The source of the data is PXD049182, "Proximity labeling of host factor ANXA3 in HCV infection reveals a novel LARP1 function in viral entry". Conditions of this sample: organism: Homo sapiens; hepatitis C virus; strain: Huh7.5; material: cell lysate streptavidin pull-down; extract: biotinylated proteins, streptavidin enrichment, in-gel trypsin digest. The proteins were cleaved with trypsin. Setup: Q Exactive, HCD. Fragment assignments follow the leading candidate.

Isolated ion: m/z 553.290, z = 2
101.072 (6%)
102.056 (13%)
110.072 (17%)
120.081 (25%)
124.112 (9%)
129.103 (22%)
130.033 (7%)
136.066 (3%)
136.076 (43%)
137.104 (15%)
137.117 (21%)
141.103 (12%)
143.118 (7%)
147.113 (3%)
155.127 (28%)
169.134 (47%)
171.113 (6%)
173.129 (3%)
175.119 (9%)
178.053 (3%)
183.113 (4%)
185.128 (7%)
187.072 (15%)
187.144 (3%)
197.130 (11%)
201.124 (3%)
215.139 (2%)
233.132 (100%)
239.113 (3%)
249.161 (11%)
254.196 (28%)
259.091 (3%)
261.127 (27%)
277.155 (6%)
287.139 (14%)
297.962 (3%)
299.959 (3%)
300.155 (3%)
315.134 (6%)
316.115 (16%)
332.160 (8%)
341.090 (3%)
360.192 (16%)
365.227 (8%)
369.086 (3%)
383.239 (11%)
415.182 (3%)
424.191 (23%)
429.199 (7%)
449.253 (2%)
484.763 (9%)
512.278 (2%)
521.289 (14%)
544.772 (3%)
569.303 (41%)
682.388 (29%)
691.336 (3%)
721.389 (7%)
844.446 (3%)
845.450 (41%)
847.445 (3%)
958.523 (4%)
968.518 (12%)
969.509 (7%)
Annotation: 102.056 -> immonium E, 120.081 -> immonium F, 137.117 -> y1-H2O, 155.127 -> y1, 197.130 -> b2-CH4SO, 233.132 -> a2, 261.127 -> b2, 360.192 -> b3, 521.289 -> precursor-CH4SO²⁺, 544.772 -> precursor-NH3²⁺, 845.450 -> y7, 958.523 -> y8
Interpretation: M(ox)LVDFLSEK(+8) [95%]
Modified residues: oxidation on M1 and a heavy SILAC label on K9; Monoisotopic mass: 1104.5616 Da; Intensity explained: 36%; Precursor neutral mass: 1104.565 Da